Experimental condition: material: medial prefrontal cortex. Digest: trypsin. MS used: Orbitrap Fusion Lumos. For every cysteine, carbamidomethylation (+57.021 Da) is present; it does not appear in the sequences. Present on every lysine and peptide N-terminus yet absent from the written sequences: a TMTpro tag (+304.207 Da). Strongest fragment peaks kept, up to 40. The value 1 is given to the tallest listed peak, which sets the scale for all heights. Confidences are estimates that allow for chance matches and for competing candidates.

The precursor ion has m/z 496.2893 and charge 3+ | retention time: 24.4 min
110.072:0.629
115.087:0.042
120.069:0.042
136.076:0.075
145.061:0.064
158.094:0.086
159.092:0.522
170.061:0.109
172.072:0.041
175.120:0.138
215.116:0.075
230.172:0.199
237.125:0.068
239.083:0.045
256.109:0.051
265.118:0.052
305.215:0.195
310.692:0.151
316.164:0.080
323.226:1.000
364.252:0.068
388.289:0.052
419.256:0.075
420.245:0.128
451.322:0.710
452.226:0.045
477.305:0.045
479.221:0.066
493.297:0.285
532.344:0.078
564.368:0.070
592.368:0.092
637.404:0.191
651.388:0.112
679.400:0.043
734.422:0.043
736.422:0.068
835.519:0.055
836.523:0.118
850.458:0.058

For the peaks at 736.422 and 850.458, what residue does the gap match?
The difference is 114.036, which corresponds to asparagine (N), residue mass 114.043.

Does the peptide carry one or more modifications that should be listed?
No, there is none to report.

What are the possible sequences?
TSVSGNWK
Posterior probability: 99%

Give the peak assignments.
451.322: y1
637.404: y2
493.297: b2
592.368: b3
679.400: b4
736.422: b5
850.458: b6
310.692: y2-NH3^2+
734.422: y3-NH3
564.368: a3
159.092: imm. W
305.215: tag ion

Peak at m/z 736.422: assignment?
At m/z 736.422: b5, corresponding to the first 5 residues (TSVSG), charge 1+.

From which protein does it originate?
Synapsin-1 (Syn1, O88935), residues 329 to 336.